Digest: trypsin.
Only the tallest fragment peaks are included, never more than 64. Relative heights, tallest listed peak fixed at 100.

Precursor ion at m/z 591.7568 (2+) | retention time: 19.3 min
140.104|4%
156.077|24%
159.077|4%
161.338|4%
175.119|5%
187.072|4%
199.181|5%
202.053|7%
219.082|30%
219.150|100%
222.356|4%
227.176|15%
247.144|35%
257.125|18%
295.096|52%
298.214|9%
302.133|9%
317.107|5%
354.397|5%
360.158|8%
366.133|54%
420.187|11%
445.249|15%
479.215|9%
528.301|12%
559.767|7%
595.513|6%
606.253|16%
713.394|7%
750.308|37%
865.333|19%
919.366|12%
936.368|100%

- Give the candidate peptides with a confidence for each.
  FVADGSGEYTH
Probability: 0.99

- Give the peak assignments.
  219.150 -> a2, 936.368 -> y9, 750.308 -> y7, 247.144 -> b2, 156.077 -> y1, 865.333 -> y8, 257.125 -> y2, 606.253 -> y5, 420.187 -> y3, 317.107 -> int. DGSG, 187.072 -> int. AD, 159.077 -> int. AD-CO

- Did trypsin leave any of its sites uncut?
  Missed cleavages: none.